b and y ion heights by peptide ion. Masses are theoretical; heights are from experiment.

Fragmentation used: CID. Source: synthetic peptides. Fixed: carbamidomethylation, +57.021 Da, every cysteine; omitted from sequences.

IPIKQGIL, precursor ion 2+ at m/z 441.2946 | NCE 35
132.102	1	y1
211.144	4	b2
319.205	2	b6^2
324.228	1	b3
336.226	2	y6^2
375.747	6	b7^2
384.753	100	y7^2
558.361	5	y5
637.403	2	b6
671.445	12	y6
750.487	7	b7
768.498	10	y7

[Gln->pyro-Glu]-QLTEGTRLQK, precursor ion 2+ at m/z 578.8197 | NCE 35
225.123	13	b2
275.171	6	y2
326.171	27	b3
351.716	45	y6^2
385.196	5	b7^2
388.255	15	y3
416.238	25	y7^2
441.738	6	b8^2
455.214	4	b4
466.762	62	y8^2
505.767	6	b9^2
512.235	4	b5
523.304	2	y9^2
544.357	31	y4
613.283	5	b6
645.404	21	y5
702.426	99	y6
769.384	44	b7
831.468	19	y7
882.468	51	b8
932.516	4	y8
1010.527	100	b9

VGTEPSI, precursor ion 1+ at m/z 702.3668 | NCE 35
219.134	6	y2
258.145	2	b3
316.187	100	y3
387.187	24	b4
445.229	4	y4
484.240	6	b5
546.277	2	y5
571.272	17	b6
603.298	2	y6

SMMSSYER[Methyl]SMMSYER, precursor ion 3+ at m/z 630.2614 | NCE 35
219.080	6	b2
234.116	1	y3^2
343.152	1	y5^2
350.120	3	b3
437.152	1	b4
467.225	2	y3
493.707	5	b8^2
524.184	4	b5
537.223	7	b9^2
554.257	10	y4
601.768	9	y9^2
602.743	15	b10^2
668.264	6	b11^2
683.300	8	y10^2
685.297	21	y5
687.248	1	b6
711.780	3	b12^2
726.816	12	y11^2
770.332	43	y12^2
816.338	3	y6
835.852	100	y13^2
901.372	2	y14^2
903.370	3	y7
1073.487	2	y8

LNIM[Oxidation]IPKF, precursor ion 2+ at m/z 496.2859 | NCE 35
166.086	28	y1
228.134	41	b2
294.181	15	y2
326.180	2	y5^2
341.218	13	b3
382.722	28	y6^2
391.234	100	y3
413.746	44	b7^2
439.744	15	y7^2
488.254	72	b4
504.318	20	y4
601.338	74	b5
651.353	55	y5
698.391	11	b6
764.438	88	y6
826.486	41	b7
878.480	20	y7

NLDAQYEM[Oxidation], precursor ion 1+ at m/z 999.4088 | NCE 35
295.096	2	y2
343.161	5	b3
414.198	12	b4
458.159	39	y3
542.257	40	b5
586.218	29	y4
657.255	27	y5
705.320	93	b6
772.282	25	y6
834.363	100	b7
885.366	11	y7

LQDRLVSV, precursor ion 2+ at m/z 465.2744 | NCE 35
205.118	50	y2
242.150	10	b2
304.187	3	y3
357.177	5	b3
363.219	8	b6^2
406.735	23	b7^2
408.732	3	y7^2
513.278	2	b4
573.372	3	y5
626.362	9	b5
688.399	30	y6
725.430	100	b6
812.462	13	b7
816.457	2	y7

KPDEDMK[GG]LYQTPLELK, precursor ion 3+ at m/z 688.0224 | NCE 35
226.155	6	b2
235.616	2	b4^2
260.197	22	y2
293.129	2	b5^2
300.192	7	y5^2
341.182	7	b3
389.239	7	y3
414.745	5	y7^2
470.225	21	b4
479.719	25	b7^2
496.277	14	y8^2
502.324	6	y4
536.261	74	b8^2
552.819	5	y9^2
585.251	22	b5
599.376	80	y5
617.792	100	b9^2
673.888	28	y10^2
681.822	4	b10^2
700.424	68	y6
716.292	50	b6
732.345	42	b11^2
739.408	20	y11^2
780.872	4	b12^2
796.921	4	y12^2
828.483	85	y7
837.414	10	b13^2
861.443	12	y13^2
901.935	70	b14^2
918.956	16	y14^2
958.430	57	b7
967.482	10	y15^2
991.546	82	y8
1071.514	27	b8
1104.630	24	y9
1234.577	7	b9